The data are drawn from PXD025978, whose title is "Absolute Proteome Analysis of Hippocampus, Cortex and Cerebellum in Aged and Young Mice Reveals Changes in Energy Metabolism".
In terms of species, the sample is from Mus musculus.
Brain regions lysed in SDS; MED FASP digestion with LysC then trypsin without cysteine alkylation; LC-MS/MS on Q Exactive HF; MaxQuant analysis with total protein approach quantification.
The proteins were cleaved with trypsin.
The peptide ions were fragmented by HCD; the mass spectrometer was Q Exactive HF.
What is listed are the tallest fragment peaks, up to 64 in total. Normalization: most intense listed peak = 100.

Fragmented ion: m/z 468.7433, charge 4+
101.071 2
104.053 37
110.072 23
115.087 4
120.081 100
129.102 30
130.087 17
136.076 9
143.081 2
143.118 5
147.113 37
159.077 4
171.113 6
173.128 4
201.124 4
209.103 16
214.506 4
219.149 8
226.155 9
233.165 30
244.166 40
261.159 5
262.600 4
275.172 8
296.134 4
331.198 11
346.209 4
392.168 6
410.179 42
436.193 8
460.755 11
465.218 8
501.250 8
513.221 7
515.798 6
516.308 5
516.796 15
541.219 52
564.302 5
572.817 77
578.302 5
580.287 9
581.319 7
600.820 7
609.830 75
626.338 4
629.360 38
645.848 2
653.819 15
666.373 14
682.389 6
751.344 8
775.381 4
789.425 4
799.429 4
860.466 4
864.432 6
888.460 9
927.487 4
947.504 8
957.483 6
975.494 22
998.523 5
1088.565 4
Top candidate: HASNMLGELRTSMLSPK
Confidence: 99%
PTMs: none
Precursor mass error: +2.5 ppm
Explained intensity: 50%
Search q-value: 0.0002
Protein match: Vacuolar protein sorting-associated protein 35 (Vps35, Q9EQH3)
Observed mass: 1870.944 Da
Stretches of unproven order: H1-A2, L9-L14
Assignments: 104.053 imm M, 110.072 imm H, 129.102 y1-H2O, 130.087 y1-NH3, 143.118 internal LG-CO, 147.113 y1, 159.077 internal AS, 171.113 internal LG, 173.128 internal LS-CO, 201.124 internal LS, 209.103 b2, 226.155 y2-H2O, 244.166 y2, 262.600 b5-NH3^2, 296.134 b3, 331.198 y3, 392.168 b4-H2O, 410.179 b4, 513.221 a5, 516.796 y9^2, 541.219 b5, 581.319 y10^2, 600.820 y11-H2O^2, 609.830 y11^2, 666.373 y12^2